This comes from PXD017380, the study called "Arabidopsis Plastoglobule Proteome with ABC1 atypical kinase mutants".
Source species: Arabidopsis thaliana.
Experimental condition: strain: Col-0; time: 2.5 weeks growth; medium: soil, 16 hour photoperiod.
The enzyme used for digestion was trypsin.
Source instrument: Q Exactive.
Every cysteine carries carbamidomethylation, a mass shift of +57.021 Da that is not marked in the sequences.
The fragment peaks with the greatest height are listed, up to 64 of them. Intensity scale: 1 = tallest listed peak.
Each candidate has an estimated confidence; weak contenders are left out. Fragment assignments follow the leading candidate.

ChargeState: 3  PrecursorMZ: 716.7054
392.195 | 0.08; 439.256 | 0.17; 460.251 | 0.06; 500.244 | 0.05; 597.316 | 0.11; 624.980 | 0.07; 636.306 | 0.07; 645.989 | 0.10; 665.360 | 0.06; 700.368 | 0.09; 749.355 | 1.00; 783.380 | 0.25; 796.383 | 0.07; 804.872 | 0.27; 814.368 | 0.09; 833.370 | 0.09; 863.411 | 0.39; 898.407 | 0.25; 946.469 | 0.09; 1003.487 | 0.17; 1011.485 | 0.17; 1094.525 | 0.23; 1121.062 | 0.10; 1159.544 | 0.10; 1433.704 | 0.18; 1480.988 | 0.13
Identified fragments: y7^2 392.195; internal PIVE 439.256; y4 460.251; y5 597.316; y11^2 636.306; y17^3 645.989; y13^2 749.355; y7 783.380; y14-H2O^2 804.872; y15^2 863.411; y8 898.407; y9 1011.485; y10-CH4SO 1094.525; y13-CH4SO 1433.704
Suggested sequence: LVPIVEPEIM(ox)LDGEHGIDR [good]
Modifications: oxidation on M10; Molecular formula: C94H154N24O31S; Matched intensity: 75%; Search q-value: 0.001; Precursor neutral mass: 2147.094 Da; Termini: one end was not made by the enzyme; Order not fixed by the main ion series: L1-V2, P3-I4, V5-E6, P7-E8, I9-M10, G13-E14, G16-R19